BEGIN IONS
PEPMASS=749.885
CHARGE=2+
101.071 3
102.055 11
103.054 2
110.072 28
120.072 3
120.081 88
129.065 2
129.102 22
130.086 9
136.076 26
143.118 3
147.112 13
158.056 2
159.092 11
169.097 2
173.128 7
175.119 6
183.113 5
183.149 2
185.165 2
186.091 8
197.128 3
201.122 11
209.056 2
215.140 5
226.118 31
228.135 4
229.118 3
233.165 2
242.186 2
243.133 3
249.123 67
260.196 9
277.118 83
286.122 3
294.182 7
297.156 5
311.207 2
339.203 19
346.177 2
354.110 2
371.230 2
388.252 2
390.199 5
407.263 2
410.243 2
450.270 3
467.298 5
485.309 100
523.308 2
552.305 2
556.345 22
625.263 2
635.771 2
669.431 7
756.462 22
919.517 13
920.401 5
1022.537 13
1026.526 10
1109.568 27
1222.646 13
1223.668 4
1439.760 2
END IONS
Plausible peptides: {"FELSCYSLAPQIK": "confident, 99%"}
Molecular formula: C69H107N15O20S
Explained intensity: 83%
Backbone bonds with an ion: 11 of 12
Source protein: Argininosuccinate synthase (ASS1, P00966)
Position in protein: 128-140
Residues whose order the peaks leave open: F1-E2
Ion assignments: 147.112 -> y1, 260.196 -> y2, 388.252 -> y3, 485.309 -> y4, 556.345 -> y5, 669.431 -> y6, 756.462 -> y7, 919.517 -> y8, 1022.537 -> y9, 1109.568 -> y10, 1222.646 -> y11, 277.118 -> b2, 390.199 -> b3, 129.102 -> y1-H2O, 130.086 -> y1-NH3, 242.186 -> y2-H2O, 371.230 -> y3-NH3, 467.298 -> y4-H2O, 249.123 -> a2, 169.097 -> int(AP), 173.128 -> int(LS-CO), 183.113 -> int(LS-H2O), 201.122 -> int(LS), 215.140 -> int(EL-CO), 226.118 -> int(PQ), 243.133 -> int(EL), 297.156 -> int(APQ), 339.203 -> int(PQI), 354.110 -> int(SCY), 101.071 -> imm(Q), 102.055 -> imm(E), 120.081 -> imm(F), 136.076 -> imm(Y)

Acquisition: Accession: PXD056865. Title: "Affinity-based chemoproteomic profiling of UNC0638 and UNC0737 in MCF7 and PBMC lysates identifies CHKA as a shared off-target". The sample derives from Homo sapiens. Proteins were digested with trypsin. The peptides were measured on Q Exactive. Peaks come from MaxQuant's processed lists, in which most multiply charged fragments are given as 1+.